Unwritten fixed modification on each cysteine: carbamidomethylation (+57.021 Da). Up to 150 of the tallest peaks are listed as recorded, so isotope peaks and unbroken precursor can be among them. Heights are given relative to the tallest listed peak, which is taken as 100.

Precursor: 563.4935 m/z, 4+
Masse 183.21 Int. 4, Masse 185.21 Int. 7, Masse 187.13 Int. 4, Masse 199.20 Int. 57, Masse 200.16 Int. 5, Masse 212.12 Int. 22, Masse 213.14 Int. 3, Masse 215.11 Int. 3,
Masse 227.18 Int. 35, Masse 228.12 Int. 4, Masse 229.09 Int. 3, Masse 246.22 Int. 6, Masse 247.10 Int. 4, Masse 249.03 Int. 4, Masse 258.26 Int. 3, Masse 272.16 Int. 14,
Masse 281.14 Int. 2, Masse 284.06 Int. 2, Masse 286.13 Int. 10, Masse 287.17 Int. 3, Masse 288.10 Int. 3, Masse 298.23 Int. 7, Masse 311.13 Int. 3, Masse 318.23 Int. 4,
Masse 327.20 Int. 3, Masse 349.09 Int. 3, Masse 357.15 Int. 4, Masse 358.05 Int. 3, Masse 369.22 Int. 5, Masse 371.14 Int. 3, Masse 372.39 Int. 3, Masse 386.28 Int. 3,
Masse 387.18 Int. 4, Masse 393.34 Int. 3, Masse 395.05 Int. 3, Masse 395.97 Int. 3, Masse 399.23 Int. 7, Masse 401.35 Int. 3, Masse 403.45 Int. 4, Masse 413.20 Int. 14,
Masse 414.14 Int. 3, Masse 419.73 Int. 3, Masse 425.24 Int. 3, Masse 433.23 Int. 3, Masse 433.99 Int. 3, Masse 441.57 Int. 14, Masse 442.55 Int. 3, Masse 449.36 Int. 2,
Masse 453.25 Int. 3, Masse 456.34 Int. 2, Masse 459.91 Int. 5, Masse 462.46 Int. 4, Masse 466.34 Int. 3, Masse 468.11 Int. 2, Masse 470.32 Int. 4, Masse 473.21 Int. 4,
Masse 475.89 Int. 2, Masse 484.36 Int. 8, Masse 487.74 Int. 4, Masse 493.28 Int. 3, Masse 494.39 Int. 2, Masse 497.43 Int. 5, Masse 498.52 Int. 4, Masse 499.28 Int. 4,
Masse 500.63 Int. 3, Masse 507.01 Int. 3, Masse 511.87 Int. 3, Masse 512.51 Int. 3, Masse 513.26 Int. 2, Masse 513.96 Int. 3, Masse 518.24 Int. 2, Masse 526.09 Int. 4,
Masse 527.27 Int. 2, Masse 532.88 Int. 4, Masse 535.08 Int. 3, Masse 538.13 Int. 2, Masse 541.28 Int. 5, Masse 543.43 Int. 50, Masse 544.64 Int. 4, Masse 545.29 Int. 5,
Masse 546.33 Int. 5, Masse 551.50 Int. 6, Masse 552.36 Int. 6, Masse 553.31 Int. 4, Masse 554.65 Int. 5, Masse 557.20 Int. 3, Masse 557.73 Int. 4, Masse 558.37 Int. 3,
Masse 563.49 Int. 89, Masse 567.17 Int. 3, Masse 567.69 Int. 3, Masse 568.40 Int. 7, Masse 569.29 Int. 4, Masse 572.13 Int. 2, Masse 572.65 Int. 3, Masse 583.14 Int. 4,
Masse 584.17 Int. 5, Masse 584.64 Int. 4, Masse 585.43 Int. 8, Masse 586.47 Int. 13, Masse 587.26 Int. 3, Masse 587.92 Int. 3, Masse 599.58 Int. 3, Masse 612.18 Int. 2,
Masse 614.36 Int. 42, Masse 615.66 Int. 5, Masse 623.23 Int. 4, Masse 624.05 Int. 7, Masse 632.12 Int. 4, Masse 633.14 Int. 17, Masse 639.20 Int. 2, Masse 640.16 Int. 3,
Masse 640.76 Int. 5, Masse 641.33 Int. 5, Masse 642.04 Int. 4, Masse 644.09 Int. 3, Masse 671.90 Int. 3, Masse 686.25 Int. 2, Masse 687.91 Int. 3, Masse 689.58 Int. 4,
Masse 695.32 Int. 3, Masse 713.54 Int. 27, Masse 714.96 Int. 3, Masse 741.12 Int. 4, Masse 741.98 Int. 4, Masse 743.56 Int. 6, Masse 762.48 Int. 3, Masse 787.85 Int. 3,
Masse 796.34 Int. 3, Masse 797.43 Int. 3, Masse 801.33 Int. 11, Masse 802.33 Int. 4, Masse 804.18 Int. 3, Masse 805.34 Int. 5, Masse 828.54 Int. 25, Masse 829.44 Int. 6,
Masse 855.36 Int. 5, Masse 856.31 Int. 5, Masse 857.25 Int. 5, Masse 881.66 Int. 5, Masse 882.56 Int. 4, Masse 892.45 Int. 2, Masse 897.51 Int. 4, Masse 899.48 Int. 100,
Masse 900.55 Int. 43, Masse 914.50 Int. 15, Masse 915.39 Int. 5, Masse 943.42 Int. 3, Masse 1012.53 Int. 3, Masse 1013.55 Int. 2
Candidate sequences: {"EAAPDTGAEPSPEDSDPTYSSK": 0.90}
Modified residues: none; Elemental formula: C93H139N23O42; Calculated mass: 2249.9448 Da; Precursor mass error: +0.0 ppm; Intensity explained: 9%; Protein: Cell cycle and apoptosis regulator protein 2 (Ccar2, Q8VDP4); Residues: 288-309; Organism: Mus musculus; Neutral mass: 2249.945 Da
Peak labels: 614.36 -> a7, 713.54 -> b8, 272.16 -> b3, 484.36 -> y4 or b5, 585.43 -> y5 or b6

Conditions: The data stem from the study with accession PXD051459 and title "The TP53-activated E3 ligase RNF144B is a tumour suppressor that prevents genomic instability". Organism(s): Mus musculus. Proteins were digested with trypsin. Precursors were fragmented using HCD; instrument: Orbitrap Eclipse. MS2 resolution: low (0.5 m/z tolerance).